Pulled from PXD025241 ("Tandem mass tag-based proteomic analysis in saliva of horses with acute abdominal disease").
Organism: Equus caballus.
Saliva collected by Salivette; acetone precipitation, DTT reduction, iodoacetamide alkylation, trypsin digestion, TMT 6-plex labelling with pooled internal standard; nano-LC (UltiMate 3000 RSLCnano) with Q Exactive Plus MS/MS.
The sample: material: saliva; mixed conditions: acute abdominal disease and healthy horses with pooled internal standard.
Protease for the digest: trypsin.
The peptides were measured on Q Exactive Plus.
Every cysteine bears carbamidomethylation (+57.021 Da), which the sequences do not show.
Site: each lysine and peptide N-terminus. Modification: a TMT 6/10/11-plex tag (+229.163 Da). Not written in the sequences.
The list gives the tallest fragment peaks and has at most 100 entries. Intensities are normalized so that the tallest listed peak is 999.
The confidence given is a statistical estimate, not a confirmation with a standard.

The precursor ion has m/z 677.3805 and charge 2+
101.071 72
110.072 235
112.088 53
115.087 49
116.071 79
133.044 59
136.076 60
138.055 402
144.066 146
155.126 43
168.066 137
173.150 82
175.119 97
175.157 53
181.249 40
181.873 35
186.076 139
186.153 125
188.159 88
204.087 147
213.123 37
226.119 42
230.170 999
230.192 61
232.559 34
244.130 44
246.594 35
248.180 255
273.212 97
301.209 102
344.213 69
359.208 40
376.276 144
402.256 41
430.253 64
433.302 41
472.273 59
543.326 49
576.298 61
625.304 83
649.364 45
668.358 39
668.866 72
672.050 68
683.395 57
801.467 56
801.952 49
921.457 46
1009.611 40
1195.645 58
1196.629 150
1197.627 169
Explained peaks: 376.28 is y1 +K, 433.30 is y2 +G, 683.40 is y4 +SY, 344.21 is b1 +N, 472.27 is b2 +Q, 921.46 is b6, 668.87 is precursor-NH3 2+, 101.07 is imm. Q, 136.08 is imm. Y, 230.17 is tag ion
Best candidate: NQQASYGK (65%); anything else (35%)
Precursor neutral mass: 1352.746 Da